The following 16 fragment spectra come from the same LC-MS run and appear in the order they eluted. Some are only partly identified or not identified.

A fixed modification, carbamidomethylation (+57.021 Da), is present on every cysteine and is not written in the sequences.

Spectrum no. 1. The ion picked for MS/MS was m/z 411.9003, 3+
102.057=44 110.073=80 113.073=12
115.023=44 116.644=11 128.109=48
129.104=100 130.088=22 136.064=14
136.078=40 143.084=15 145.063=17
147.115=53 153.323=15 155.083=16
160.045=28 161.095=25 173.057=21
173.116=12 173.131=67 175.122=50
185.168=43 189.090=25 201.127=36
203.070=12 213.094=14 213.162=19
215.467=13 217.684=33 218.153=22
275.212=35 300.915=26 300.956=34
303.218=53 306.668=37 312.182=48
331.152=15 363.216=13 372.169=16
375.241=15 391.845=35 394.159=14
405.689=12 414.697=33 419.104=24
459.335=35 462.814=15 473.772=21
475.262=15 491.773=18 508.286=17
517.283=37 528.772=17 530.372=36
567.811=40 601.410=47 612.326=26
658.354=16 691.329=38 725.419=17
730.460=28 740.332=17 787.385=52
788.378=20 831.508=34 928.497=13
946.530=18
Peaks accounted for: 129.10: y1-H2O; 130.09: y1-NH3; 147.12: y1; 173.13: a2; 201.13: b2; 275.21: y2; 459.34: y4; 473.77: y9^2; 508.29: y10-H2O^2; 517.28: y10^2; 530.37: y5; 567.81: y11^2; 601.41: y6; 730.46: y7; 831.51: y8; 946.53: y9
Proposed sequence: VTSDTQ(deam)AAALKK
Posterior probability: 0.99
Formula: C52H92N14O20
Matched intensity: 32%
Cleavages seen: 10 of 11
Order not shown by the fragments: A9-L10

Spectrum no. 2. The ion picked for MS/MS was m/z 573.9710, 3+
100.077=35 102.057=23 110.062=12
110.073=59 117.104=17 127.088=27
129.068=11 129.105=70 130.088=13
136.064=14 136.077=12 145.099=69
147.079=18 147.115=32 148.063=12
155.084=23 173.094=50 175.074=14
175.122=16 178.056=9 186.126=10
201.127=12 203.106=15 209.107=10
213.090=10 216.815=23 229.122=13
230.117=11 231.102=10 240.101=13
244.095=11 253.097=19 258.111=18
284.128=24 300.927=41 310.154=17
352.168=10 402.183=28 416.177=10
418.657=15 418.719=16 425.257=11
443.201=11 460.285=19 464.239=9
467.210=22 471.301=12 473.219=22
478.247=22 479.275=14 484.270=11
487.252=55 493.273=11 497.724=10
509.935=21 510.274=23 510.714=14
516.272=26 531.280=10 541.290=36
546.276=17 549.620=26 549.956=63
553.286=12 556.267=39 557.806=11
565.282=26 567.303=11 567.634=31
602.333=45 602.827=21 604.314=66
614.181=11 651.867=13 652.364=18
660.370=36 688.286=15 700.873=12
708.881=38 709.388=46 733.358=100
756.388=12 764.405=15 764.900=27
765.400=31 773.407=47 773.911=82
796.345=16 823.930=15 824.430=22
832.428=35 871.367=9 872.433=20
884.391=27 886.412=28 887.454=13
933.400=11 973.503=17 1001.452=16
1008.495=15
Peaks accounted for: no assignments
Proposed sequence: no peptide assigned

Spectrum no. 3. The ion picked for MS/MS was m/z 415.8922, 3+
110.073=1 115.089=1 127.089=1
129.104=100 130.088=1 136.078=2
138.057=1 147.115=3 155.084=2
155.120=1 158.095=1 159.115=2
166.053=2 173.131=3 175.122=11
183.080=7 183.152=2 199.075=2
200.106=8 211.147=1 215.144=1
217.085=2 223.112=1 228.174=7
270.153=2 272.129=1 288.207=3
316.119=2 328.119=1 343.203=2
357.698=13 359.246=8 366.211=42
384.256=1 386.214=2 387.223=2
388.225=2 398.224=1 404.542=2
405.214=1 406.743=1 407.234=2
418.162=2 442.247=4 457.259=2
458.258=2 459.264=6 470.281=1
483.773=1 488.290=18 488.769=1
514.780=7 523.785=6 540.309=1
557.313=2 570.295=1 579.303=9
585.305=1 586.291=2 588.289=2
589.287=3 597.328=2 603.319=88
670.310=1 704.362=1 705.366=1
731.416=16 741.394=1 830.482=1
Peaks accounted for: 158.10: y1-NH3; 175.12: y1; 183.08: b2-NH3; 199.08: int. ES-H2O; 200.11: b2; 217.09: int. ES; 228.17: int. VK; 288.21: y2; 316.12: int. DEA; 343.20: int. VKD; 357.70: y6-NH3^2; 359.25: y3; 366.21: y6^2; 406.74: y7-H2O^2; 407.23: y7-NH3^2; 459.26: y8^2; 470.28: y4-H2O; 488.29: y4; 514.78: y9-H2O^2; 523.79: y9^2; 579.30: y10-NH3^2; 585.31: y5-H2O; 586.29: y5-NH3; 603.32: y5; 731.42: y6; 830.48: y7
Proposed sequence: AQESVKDEAIR
Posterior probability: 0.99
Formula: C51H88N16O20
Matched intensity: 61%
Cleavages seen: 9 of 10
Order not shown by the fragments: A1-Q2

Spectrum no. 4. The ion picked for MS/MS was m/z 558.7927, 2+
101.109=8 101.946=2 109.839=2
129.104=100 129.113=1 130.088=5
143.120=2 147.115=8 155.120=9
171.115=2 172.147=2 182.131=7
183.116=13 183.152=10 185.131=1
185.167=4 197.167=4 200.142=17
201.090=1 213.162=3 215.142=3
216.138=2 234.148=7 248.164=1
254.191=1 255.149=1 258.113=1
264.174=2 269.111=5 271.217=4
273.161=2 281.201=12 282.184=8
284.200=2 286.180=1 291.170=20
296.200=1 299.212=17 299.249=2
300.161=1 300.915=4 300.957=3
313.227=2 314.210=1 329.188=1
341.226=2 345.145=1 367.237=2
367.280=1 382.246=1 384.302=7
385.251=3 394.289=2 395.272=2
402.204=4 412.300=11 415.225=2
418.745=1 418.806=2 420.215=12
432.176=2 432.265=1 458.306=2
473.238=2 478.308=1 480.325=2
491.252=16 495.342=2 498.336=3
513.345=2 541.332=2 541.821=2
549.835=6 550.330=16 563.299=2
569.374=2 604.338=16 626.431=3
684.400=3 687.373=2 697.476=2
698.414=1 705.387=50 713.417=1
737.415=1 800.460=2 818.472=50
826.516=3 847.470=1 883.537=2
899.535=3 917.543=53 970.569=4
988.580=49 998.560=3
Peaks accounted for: 101.11: imm(K); 129.10: y1-H2O; 130.09: y1-NH3; 147.12: y1; 248.16: y2; 269.11: b2; 432.18: b3; 458.31: y4; 684.40: y6; 847.47: y7
Proposed sequence: MHYPEPITK selected as M+1
Posterior probability: 0.30

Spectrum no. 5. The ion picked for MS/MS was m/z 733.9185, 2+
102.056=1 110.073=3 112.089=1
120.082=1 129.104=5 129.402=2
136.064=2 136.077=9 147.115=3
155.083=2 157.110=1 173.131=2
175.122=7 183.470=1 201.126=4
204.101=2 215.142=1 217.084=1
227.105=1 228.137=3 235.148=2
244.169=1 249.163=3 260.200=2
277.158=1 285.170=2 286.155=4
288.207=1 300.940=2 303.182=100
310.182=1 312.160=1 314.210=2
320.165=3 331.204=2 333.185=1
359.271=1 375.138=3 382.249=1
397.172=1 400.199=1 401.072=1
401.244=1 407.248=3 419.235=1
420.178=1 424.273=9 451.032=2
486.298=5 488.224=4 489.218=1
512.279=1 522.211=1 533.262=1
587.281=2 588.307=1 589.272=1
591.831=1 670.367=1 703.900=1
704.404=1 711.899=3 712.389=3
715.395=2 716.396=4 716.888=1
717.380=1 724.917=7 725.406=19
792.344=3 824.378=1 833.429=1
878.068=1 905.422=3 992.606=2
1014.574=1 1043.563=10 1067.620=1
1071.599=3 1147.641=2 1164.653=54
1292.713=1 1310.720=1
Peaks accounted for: 112.09: imm(R-NH3); 155.08: b2; 157.11: y1-H2O; 173.13: int. LS-CO; 175.12: y1; 201.13: int. LS; 285.17: y2-H2O; 286.16: y2-NH3; 303.18: y2; 400.20: y3-H2O; 407.25: b4-NH3; 424.27: b4; 724.92: precursor-H2O^2; 725.41: precursor-NH3^2; 833.43: y8; 992.61: b10; 1043.56: y10; 1164.65: b12; 1292.71: b13
Proposed sequence: PGIRPLSATVGDQR
Posterior probability: 0.75

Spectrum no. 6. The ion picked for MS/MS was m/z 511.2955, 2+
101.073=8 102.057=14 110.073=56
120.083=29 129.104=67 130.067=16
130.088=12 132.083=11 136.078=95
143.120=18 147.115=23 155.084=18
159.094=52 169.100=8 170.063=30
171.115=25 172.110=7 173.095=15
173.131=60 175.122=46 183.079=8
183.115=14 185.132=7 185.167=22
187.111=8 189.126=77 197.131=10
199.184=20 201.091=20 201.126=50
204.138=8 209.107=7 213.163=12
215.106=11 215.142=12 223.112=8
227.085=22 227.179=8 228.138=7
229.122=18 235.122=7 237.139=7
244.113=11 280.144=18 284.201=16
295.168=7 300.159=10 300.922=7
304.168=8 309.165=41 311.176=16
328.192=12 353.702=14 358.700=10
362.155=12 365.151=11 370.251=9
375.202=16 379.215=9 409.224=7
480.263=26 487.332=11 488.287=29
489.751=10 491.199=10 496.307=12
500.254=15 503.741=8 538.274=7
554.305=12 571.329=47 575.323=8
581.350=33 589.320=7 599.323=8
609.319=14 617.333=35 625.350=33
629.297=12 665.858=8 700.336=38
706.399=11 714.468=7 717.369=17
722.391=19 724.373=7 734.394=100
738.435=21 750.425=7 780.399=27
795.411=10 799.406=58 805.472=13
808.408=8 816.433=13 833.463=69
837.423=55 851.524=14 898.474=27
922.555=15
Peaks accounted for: 136.08: imm(Y); 171.12: y2-H2O; 183.12: b2-NH3; 189.13: y2; 358.70: b7-H2O^2; 365.15: int. SNY; 370.25: b4; 554.31: b6-NH3; 571.33: b6; 706.40: a7; 717.37: b7-NH3; 734.39: b7; 805.47: a8; 816.43: b8-NH3; 833.46: b8
Proposed sequence: KAGISNYVLG
Posterior probability: 0.70

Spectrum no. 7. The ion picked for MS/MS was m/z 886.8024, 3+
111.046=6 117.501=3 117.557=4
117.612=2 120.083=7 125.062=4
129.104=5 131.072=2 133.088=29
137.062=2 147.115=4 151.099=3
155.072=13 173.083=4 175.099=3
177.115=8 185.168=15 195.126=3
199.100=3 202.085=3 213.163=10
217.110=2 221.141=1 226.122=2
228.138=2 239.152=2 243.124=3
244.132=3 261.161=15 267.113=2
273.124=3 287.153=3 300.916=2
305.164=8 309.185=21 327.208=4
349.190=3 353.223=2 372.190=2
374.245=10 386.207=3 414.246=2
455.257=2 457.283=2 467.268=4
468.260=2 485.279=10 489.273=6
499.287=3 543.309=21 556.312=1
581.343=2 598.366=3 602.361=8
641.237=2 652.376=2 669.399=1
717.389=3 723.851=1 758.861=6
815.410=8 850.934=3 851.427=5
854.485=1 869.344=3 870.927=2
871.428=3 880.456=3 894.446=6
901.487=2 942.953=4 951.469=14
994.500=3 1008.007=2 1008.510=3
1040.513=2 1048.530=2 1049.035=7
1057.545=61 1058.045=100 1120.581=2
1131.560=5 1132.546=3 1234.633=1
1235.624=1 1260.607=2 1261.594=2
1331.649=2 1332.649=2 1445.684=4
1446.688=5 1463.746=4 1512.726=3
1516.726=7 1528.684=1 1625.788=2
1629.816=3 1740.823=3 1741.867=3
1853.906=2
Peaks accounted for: 120.08: imm(F); 129.10: y1-H2O; 147.12: y1; 228.14: b2; 244.13: y2-H2O; 758.86: y13^2; 815.41: y14^2; 880.46: precursor-NH3^3; 894.45: y16^2; 1331.65: y11; 1332.65: y11 M+1; 1445.68: y12; 1446.69: y12 M+1; 1516.73: y13; 1629.82: y14
Proposed sequence: LNWAIIGTGTIANEM(ox)ATSFMKKDK selected as M+2
Posterior probability: 0.40
Not ruled out: LNWAIIGTGTIANEMATSFM(ox)KKDK selected as M+2, 0.40
Too few site-determining ions to place the modification firmly.

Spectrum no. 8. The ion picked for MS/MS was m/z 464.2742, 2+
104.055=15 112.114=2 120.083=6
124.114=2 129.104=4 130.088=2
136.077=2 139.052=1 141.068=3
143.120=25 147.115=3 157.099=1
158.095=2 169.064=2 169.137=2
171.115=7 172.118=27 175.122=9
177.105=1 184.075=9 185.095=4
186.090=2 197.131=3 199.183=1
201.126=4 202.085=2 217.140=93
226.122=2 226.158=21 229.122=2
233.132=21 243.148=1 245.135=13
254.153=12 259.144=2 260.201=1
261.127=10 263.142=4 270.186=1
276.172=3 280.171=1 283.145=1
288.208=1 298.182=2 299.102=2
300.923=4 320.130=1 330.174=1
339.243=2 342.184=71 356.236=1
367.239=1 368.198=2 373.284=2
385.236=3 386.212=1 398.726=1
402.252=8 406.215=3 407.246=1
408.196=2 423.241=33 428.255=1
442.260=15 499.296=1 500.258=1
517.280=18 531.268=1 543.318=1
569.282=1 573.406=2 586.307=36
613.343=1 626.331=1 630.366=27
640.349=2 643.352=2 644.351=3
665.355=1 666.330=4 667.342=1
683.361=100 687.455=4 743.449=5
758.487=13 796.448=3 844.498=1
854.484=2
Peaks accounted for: 157.10: a2; 158.10: y1-NH3; 175.12: y1; 185.10: b2; 259.14: y4^2; 270.19: a3; 280.17: b3-H2O; 288.21: y2; 298.18: b3; 402.25: y3; 500.26: y4-NH3; 517.28: y4; 613.34: y5-NH3; 630.37: y5; 743.45: y6; 844.50: y7
Proposed sequence: T(-h2o)TLLDNLR
Posterior probability: 0.35
Not ruled out: TT(-h2o)LLDNLR, 0.05
Too few site-determining ions to place the modification firmly.

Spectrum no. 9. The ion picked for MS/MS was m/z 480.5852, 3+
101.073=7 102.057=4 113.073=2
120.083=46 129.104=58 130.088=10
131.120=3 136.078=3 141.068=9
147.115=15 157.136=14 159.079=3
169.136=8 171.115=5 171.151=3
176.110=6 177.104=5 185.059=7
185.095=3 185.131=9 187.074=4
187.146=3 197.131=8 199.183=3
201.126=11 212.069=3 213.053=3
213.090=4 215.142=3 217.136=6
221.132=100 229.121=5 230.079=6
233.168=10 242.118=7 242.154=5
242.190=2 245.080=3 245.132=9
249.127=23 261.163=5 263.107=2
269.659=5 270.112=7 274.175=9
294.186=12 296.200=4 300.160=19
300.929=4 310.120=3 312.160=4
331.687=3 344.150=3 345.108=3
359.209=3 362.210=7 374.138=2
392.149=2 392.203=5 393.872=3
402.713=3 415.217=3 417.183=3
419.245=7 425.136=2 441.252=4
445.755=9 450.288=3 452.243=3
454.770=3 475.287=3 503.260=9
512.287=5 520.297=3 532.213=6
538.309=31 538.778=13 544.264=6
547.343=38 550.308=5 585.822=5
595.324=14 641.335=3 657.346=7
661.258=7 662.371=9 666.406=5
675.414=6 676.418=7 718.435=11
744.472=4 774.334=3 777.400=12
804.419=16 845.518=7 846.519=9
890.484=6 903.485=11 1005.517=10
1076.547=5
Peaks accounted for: 102.06: imm(E); 120.08: imm(F); 129.10: y1-H2O; 130.09: y1-NH3; 141.07: b2-H2O; 147.12: y1; 159.08: b2; 221.13: y3^2; 242.12: a3; 269.66: y4^2; 270.11: b3; 294.19: y2; 374.14: int. E(-h2o)FD; 392.15: int. FDE; 392.20: int. PFF; 417.18: b4; 441.25: y3; 454.77: y7^2; 512.29: y8^2; 520.30: y4-H2O; 532.21: b5; 538.31: y4; 585.82: y9^2; 641.34: y10^2; 661.26: b6; 666.41: y5; 774.33: b7
Proposed sequence: GTE(-h2o)FDELKPFFK
Posterior probability: 0.80
Not ruled out: GT(-h2o)EFDELKPFFK, 0.05
Too few site-determining ions to place the modification firmly.

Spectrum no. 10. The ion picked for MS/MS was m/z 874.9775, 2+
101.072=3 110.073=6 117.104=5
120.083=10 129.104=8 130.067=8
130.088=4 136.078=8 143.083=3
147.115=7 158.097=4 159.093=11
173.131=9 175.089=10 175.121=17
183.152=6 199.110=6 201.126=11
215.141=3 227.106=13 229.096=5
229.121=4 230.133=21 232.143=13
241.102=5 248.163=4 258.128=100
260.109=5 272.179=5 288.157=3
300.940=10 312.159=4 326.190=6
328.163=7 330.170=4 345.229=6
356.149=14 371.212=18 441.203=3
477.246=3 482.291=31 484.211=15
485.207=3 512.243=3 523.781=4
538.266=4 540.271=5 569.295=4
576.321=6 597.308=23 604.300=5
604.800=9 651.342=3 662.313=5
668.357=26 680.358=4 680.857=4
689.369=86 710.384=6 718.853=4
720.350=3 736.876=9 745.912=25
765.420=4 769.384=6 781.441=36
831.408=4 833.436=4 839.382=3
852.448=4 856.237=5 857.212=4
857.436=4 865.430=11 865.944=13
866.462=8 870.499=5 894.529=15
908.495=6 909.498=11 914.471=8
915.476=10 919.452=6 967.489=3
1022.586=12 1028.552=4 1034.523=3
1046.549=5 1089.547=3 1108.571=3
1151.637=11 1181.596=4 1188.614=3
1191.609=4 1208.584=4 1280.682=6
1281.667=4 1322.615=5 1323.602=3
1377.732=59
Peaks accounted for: 101.07: imm(Q); 110.07: imm(H); 158.10: y1-NH3; 159.09: imm(W); 175.12: y1; 199.11: int. PE-CO; 227.11: int. PE; 230.13: a2; 232.14: y2; 258.13: b2; 345.23: y3; 356.15: int. PEE; 371.21: b3; 482.29: y4; 484.21: int. PEEQ; 576.32: y10^2; 597.31: b5; 668.36: y6; 680.36: y12-H2O^2; 680.86: y12-NH3^2; 689.37: y12^2; 710.38: int. PEEQIL; 745.91: y13^2; 781.44: y7; 894.53: y8; 1022.59: y9; 1151.64: y10; 1280.68: y11; 1377.73: y12
Proposed sequence: WALPEEQILADHLGR selected as M+1
Posterior probability: 0.99
Formula: C79H122N22O23
Matched intensity: 61%
Cleavages seen: 12 of 14
Order not shown by the fragments: W1-A2, A10-D11

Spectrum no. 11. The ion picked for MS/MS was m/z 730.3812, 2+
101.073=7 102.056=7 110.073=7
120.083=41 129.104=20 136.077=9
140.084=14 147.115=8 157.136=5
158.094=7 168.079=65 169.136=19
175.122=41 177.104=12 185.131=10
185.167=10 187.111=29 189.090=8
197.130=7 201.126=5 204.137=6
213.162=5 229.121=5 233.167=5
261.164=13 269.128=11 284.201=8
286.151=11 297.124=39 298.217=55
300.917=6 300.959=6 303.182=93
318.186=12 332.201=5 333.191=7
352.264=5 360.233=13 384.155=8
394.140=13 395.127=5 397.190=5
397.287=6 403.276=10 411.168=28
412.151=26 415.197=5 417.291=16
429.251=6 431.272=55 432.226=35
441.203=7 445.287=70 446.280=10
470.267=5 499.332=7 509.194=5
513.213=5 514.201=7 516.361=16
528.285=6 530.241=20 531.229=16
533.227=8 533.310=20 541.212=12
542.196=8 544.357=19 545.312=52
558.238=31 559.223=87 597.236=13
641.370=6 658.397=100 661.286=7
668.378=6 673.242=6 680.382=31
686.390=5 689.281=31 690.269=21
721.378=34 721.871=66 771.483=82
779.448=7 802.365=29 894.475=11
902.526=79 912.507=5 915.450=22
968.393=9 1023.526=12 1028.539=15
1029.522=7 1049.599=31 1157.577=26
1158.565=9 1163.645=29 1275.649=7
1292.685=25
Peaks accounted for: 101.07: a1; 102.06: imm(E); 120.08: imm(F); 158.09: a2; 168.08: b2-H2O; 175.12: y1; 269.13: a3; 297.12: b3; 303.18: y2; 394.14: b4-NH3; 411.17: b4; 415.20: y3-NH3; 432.23: y3; 528.29: y4-NH3; 530.24: a5; 541.21: b5-NH3; 545.31: y4; 558.24: b5; 641.37: y5-NH3; 658.40: y5; 661.29: a6; 689.28: b6; 721.38: precursor-H2O^2; 721.87: precursor-NH3^2; 771.48: y6; 802.37: b7; 902.53: y7; 915.45: b8; 1028.54: b9; 1049.60: y8; 1157.58: b10; 1163.65: y9
Proposed sequence: QGE(-h2o)NFMILLEQR
Posterior probability: 0.55

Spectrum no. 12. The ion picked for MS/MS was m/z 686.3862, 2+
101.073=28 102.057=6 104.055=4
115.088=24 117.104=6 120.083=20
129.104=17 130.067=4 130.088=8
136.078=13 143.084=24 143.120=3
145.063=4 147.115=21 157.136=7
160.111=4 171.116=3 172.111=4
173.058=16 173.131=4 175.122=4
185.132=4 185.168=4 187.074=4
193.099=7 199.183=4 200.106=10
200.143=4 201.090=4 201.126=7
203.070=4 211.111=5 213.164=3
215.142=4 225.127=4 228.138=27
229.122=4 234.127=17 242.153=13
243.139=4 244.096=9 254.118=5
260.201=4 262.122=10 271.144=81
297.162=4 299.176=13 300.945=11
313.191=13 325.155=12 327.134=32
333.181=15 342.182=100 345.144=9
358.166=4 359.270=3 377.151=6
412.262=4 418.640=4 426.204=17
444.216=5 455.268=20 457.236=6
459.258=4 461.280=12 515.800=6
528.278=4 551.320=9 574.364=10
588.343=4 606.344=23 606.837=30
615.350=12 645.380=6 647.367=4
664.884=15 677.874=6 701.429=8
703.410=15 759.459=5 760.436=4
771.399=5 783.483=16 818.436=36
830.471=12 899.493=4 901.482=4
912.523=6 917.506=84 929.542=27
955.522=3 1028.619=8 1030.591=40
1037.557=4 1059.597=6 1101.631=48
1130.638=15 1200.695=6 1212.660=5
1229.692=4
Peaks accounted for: 101.07: imm(Q); 102.06: imm(E); 115.09: a1; 129.10: y1-H2O; 130.09: y1-NH3; 143.08: b1; 147.12: y1; 157.14: int. AI-CO; 172.11: int. QA-CO; 185.13: int. AI; 185.17: int. IV-CO; 187.07: int. GE; 200.11: int. QA; 213.16: int. IV; 215.14: int. EL-CO; 225.13: int. EL-H2O; 243.14: int. EL; 254.12: b2-NH3; 271.14: b2; 313.19: int. QAI; 325.16: b3-NH3; 333.18: y3; 342.18: b3; 358.17: int. DEL; 412.26: int. QAIV; 455.27: b4; 457.24: int. IVDE; 459.26: y8^2; 461.28: y4; 515.80: y9^2; 551.32: y10^2; 574.36: y5; 606.34: y11-H2O^2; 606.84: y11-NH3^2; 615.35: y11^2; 677.87: precursor-NH3^2; 703.41: y6; 818.44: y7; 899.49: y8-H2O; 917.51: y8; 1030.59: y9; 1101.63: y10; 1212.66: y11-NH3; 1229.69: y11
Proposed sequence: (carb)-VQAIVDELKGEK
Posterior probability: 0.85
Formula: C59H102N16O21
Matched intensity: 63%
Cleavages seen: 10 of 11
Order not shown by the fragments: G10-E11

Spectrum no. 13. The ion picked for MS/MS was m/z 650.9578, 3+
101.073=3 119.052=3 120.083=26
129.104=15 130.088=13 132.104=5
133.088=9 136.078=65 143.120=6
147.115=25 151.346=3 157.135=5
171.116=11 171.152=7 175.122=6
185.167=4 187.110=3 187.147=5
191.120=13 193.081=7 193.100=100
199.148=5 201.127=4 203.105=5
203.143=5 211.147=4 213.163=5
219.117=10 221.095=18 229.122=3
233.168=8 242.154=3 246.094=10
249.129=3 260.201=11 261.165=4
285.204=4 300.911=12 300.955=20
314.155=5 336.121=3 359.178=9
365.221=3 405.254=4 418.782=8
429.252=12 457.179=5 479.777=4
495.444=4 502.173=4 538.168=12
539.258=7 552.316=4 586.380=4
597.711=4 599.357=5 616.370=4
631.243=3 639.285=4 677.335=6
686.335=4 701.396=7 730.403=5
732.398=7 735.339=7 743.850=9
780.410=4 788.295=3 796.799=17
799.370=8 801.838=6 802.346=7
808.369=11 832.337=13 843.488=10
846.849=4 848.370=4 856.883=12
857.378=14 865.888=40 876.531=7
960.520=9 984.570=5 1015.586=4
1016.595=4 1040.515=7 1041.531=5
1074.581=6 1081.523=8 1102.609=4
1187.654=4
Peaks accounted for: 101.07: imm(Q); 120.08: imm(F); 129.10: y1-H2O; 130.09: y1-NH3; 136.08: imm(Y); 147.12: y1; 185.17: int. VI-CO; 193.10: a2; 213.16: int. VI; 221.10: b2; 233.17: int. FL-CO; 260.20: y2; 261.17: int. FL; 336.12: b3; 616.37: y5; 677.34: y11-H2O^2; 686.34: y11^2; 735.34: y12-NH3^2; 743.85: y12^2; 799.37: y13-H2O^2; 808.37: y13^2; 856.88: y14-H2O^2; 857.38: y14-NH3^2; 865.89: y14^2; 876.53: y7; 1187.65: y10-NH3
Proposed sequence: GYDEDEVNDFLEQVIK, carrying a calcium ion in place of two protons (+37.947 Da) at an undetermined site
Posterior probability: 0.90

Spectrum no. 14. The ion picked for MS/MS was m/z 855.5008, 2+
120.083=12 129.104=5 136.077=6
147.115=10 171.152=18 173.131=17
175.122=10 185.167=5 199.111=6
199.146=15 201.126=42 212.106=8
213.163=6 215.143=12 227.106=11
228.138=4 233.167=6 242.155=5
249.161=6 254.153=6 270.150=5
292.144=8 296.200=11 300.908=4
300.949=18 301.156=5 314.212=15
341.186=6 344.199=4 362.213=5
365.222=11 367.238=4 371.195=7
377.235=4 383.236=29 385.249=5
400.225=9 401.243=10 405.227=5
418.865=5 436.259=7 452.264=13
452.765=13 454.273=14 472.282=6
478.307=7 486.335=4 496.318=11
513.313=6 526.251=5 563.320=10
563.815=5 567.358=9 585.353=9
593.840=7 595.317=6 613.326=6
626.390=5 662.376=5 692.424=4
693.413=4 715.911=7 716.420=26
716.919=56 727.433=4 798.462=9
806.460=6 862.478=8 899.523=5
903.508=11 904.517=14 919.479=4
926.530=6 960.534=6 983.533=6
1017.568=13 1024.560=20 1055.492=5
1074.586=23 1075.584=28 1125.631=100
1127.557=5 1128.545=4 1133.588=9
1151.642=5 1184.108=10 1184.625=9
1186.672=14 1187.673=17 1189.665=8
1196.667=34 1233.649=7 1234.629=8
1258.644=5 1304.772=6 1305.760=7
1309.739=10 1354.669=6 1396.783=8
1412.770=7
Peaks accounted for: 129.10: y1-H2O; 147.12: y1; 173.13: a2; 201.13: b2; 296.20: b3-H2O; 301.16: y3; 314.21: b3; 383.24: b4-H2O; 385.25: int. LSLA; 400.23: y4; 401.24: b4; 496.32: b5-H2O; 513.31: y5; 563.32: y11^2; 567.36: b6-H2O; 585.35: b6; 613.33: int. PETATL; 626.39: y6; 727.43: y7; 798.46: y8; 899.52: y9; 983.53: b10; 1125.63: y11; 1196.67: y12; 1309.74: y13; 1396.78: y14
Proposed sequence: SLLSLAPETATLIVD(-h2o)GK
Posterior probability: 0.85
Formula: C77H132N18O25
Matched intensity: 36%
Cleavages seen: 13 of 16
Order not shown by the fragments: S1-L2, P7-E8, D15-G16

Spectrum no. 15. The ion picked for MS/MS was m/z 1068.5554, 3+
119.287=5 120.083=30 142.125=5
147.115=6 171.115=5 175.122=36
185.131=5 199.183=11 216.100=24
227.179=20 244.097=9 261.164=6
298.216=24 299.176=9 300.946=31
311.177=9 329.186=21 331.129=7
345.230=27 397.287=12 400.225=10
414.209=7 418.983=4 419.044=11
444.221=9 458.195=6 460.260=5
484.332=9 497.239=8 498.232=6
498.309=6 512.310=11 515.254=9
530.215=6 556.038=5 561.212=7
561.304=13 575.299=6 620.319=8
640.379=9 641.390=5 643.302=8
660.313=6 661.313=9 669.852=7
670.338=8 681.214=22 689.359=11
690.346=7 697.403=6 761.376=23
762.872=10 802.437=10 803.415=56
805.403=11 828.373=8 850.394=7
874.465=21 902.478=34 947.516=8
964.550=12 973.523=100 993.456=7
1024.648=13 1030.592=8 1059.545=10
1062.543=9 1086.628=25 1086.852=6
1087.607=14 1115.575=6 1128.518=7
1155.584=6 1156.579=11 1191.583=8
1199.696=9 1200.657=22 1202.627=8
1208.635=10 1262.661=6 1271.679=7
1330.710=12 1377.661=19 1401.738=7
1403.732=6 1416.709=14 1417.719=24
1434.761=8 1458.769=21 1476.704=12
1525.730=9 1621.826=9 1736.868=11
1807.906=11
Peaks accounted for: 120.08: imm(F); 175.12: y1; 199.18: a2; 227.18: b2; 298.22: b3; 299.18: int. NIA; 331.13: int. SEN; 345.23: y3; 397.29: b4; 460.26: y4; 512.31: b5; 561.30: y5; 640.38: b6; 689.36: y6; 697.40: b7; 803.42: y7; 902.48: y8; 947.52: b10-NH3; 964.55: b10; 973.52: y9; 1086.63: y10; 1200.66: y11; 1416.71: y13; 1417.72: y13 M+1
Proposed sequence: IIAVDQGPGIENMADFLSENIAVNQTDGIR selected as M+3
Posterior probability: 0.85
Not ruled out: IIAVDQGPGIEN(deam)MADFLSENIAVNQTDGIR selected as M+2, 0.15
The 1 Da shift has two readings: isotope or deamidation.
Formula: C137H222N38O48S
Matched intensity: 44%
Cleavages seen: 18 of 29
Order not shown by the fragments: P8-I10, E11-L17, S18-E19, G28-I29

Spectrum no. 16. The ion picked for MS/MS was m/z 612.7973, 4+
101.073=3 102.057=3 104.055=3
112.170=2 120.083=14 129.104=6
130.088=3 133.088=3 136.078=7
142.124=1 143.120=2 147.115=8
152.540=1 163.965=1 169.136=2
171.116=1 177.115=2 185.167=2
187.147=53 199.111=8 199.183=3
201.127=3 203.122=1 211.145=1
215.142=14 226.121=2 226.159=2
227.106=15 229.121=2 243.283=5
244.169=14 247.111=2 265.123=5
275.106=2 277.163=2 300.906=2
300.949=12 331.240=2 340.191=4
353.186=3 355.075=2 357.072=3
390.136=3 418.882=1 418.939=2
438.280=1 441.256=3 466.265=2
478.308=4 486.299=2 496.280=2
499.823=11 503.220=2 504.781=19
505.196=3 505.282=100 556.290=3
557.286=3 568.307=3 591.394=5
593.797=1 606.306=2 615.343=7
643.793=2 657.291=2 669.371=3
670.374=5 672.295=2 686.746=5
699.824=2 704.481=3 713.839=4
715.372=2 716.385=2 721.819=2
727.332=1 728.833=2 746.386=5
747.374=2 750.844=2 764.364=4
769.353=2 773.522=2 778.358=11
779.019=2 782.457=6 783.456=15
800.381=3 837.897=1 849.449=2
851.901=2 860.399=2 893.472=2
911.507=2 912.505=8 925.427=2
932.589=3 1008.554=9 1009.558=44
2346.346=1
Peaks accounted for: 102.06: imm(E); 104.06: imm(M); 120.08: imm(F); 129.10: y1-H2O; 130.09: y1-NH3; 136.08: imm(Y); 143.12: a2; 147.12: y1; 171.12: b2; 226.16: y2-H2O; 244.17: y2; 486.30: y4; 615.34: y5; 746.39: y6; 750.84: y12^2; 800.38: y13^2; 925.43: y15^2
Proposed sequence: LGVNNTSYVITPEEFMEELPK plus a calcium ion in place of two protons (+37.947 Da), site not determined
Posterior probability: 0.40

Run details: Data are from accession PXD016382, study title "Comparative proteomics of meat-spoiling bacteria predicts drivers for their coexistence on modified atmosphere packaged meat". Sample conditions: material: bacterial cells; medium: meat simulation medium; time: exponential growth phase. Protein cleavage by trypsin. Mass spectrometer: Q Exactive HF-X. Fragmentation method: HCD.